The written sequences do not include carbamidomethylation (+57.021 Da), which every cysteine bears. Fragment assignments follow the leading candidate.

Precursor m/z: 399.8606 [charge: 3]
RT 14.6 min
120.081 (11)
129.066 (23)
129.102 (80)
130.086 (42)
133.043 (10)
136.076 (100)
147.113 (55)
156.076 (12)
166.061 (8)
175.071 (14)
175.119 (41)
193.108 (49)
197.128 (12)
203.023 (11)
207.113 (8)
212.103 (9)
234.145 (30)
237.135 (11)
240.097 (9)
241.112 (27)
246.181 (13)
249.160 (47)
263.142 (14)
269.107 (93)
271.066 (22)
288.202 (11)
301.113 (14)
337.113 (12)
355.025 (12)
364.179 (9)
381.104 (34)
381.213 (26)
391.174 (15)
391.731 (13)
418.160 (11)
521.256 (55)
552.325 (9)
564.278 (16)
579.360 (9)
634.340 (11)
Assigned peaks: y1-H2O = 129.102; y1-NH3 = 130.086; Imm-C(cam) = 133.043; y1 = 147.113; b2-NH3 = 240.097; y2 = 246.181; b7-H2O 2+ = 418.160; y5 = 579.360
Sequence: QQCDSPHVVK [0.75]
Precursor neutral mass: 1196.560 Da

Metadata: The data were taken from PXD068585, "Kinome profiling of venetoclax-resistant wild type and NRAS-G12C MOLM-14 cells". Organism: Homo sapiens. Sample details: strain: MOLM-14; material: cells; genotype: NRAS G12C; extract: multiplexed kinase inhibitor bead enrichment. The sample was digested using trypsin. Acquisition: HCD on Q Exactive HF.